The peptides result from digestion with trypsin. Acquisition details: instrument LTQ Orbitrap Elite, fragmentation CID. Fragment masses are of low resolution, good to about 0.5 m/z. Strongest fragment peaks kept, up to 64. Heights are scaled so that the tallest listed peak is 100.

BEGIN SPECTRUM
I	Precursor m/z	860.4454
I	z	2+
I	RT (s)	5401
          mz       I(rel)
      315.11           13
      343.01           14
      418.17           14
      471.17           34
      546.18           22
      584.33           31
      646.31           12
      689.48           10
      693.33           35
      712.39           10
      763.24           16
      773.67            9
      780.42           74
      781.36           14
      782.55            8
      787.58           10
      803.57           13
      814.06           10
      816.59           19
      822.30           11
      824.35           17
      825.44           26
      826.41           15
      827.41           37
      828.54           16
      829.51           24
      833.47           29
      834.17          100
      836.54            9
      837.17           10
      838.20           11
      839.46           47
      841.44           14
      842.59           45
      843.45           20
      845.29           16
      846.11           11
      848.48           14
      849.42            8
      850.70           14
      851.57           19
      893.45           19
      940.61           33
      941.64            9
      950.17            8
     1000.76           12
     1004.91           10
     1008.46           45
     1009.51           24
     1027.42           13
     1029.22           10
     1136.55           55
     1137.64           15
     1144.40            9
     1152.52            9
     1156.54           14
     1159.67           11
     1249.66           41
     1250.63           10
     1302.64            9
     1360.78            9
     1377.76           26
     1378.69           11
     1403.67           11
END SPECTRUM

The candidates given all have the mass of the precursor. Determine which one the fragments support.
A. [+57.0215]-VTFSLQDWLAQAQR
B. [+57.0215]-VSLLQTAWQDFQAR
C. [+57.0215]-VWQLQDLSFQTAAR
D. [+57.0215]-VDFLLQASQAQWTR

Best fit: C
Tally of matched b and y ions: 2 for A, 3 for B, 20 for C and 2 for D.

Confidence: 85%
Peak identities:
a2 315.11
y4 418.17
b3 471.17
y5 546.18
b4 584.33
y12(2+) 689.48
y6 693.33
b5 712.39
y7 780.42
y7 isotope 781.36
b6 827.41
b6 isotope 828.54
prec-H2O(2+) 851.57
y8 893.45
b7 940.61
b7 isotope 941.64
y9 1008.46
b8 1027.42
y10 1136.55
y10 isotope 1137.64
b9-H2O 1156.54
y11 1249.66
y11 isotope 1250.63
b10 1302.64
y12 1377.76
y12 isotope 1378.69
b11 1403.67